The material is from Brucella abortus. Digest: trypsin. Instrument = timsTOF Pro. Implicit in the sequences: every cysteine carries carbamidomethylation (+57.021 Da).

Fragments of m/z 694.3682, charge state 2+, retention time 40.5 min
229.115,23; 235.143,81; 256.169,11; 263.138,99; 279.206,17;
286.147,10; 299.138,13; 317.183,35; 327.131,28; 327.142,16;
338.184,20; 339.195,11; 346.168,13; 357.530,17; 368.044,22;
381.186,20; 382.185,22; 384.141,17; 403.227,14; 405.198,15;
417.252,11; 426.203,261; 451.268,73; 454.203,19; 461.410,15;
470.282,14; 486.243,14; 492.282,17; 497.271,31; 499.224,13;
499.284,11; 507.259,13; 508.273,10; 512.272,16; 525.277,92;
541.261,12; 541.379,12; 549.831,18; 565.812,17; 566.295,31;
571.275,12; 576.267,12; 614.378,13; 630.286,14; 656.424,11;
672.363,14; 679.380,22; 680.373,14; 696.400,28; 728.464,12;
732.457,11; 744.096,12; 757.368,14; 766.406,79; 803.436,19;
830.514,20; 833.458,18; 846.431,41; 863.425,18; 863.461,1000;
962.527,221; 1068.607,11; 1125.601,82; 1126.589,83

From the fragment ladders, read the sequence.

The precursor is at m/z 694.3682, its charge is 2+, and its neutral mass is 1386.722 Da.

The y ladder begins at 19.018 (water plus a proton) and is read from the C-terminus:
y2 338.184: +319.166 = a gap, perhaps R + Y
y3 451.268: +113.084 = L/I
y4 566.295: +115.027 = D
y5 679.380: +113.085 = L/I
y6 766.406: +87.026 = S
y7 863.461: +97.055 = P
y8 962.527: +99.066 = V
y9 1125.601: +163.074 = Y
MH+ exceeds the last y ion by 262.13, corresponding to a gap, perhaps V + Y

Series: b; read from: N-terminus; start: a proton (1.007):
b2 263.138: +262.131 = a gap, perhaps V + Y
b3 426.203: +163.065 = Y
b4 525.277: +99.074 = V

Together the steps give <262.131>YVPSLDL<319.166>, with each open stretch written as its mass. L stands for leucine or isoleucine, which have the same mass.

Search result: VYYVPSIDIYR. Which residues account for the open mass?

VY accounts for the 262.131 gap (calc. 262.132).
YR accounts for the 319.166 gap (calc. 319.164).
Peptide mass: 1386.718 Da (calculated).

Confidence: firm
Peak annotations: a(2) at 235.143, b(2) at 263.138, y(2) at 338.184, b(3) at 426.203, y(3) at 451.268, b(4)-H2O at 507.259, b(4) at 525.277, y(4) at 566.295, y(5) at 679.380, y(6) at 766.406, y(7)-NH3 at 846.431, y(7) at 863.461, y(8) at 962.527, y(9) at 1125.601